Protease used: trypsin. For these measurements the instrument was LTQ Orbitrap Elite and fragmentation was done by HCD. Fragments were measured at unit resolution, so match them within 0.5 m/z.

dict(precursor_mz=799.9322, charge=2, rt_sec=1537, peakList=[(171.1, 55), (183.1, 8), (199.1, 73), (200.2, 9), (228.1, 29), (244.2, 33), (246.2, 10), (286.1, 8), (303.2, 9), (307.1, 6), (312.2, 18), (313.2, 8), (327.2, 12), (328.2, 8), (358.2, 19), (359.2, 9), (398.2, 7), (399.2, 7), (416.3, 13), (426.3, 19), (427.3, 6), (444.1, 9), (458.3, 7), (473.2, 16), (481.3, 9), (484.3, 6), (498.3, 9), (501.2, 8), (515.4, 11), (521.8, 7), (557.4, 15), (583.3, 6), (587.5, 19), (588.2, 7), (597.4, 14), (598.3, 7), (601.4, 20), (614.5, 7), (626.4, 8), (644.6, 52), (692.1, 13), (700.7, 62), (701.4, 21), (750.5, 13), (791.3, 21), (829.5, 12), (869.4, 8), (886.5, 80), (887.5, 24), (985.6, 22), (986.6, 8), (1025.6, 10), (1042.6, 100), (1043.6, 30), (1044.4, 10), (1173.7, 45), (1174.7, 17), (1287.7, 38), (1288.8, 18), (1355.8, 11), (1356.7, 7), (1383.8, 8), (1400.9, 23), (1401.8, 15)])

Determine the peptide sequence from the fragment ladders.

The neutral mass is 1597.850 Da for the 2+ precursor at m/z 799.9322.

y-ion ladder, read starting at the C-terminus, from H2O plus a proton (19.018):
y2 244.2: +225.2 = a gap (could be K/Q + P, in either order)
y3 358.2: +114.0 = N
y4 473.2: +115.0 = D
y5 601.4: +128.2 = K/Q
y7 829.5: +228.1 = a gap (could be D + L/I, or E + V, or M + P, or N + N, in either order)
y8 886.5: +57.0 = G
y9 985.6: +99.1 = V
y10 1042.6: +57.0 = G
y11 1173.7: +131.1 = M
y12 1287.7: +114.0 = N
y13 1400.9: +113.2 = L/I
From the last y ion up to MH+: 198.0 = a gap (could be P + T, or V + V, in either order)

Starting from a proton (1.007), the b series reads from the N-terminus:
b2 199.1: +198.1 = a gap (could be P + T, or V + V, in either order)
b3 312.2: +113.1 = L/I
b4 426.3: +114.1 = N
b5 557.4: +131.1 = M
b6 614.5: +57.1 = G
b(n) 1355.8: +741.3 = a stretch of undetermined residues
From the last b ion up to MH+ less water: 225.0 = a gap (could be K/Q + P, in either order)

Together the steps give {198.1}LNMGVG{228.1}(K/Q)DN{225.2}, with each open stretch written as its mass. Any L could be I.

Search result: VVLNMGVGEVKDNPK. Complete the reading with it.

- VV: calculated 198.137, observed 198.1
- EV: calculated 228.111, observed 228.1
- PK: calculated 225.148, observed 225.2
The peptide's calculated mass is 1597.850 Da.

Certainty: high
Interpreted peaks:
171.1 a2
199.1 b2
244.2 y2
312.2 b3
358.2 y3
398.2 a4
426.3 b4
427.3 b4+i
444.1 y8^2
473.2 y4
484.3 y9-18^2
521.8 y10^2
557.4 b5
583.3 y5-18
587.5 y11^2
597.4 b6-17
598.3 b6-17+i
601.4 y5
614.5 b6
644.6 y12^2
692.1 y13-18^2
700.7 y13^2
750.5 y14^2
791.3 parent-18^2
829.5 y7
869.4 y8-17
886.5 y8
887.5 y8+i
985.6 y9
986.6 y9+i
1025.6 y10-17
1042.6 y10
1043.6 y10+i
1173.7 y11
1174.7 y11+i
1287.7 y12
1288.8 y12+i
1355.8 b13
1356.7 b13+i
1383.8 y13-17
1400.9 y13
1401.8 y13+i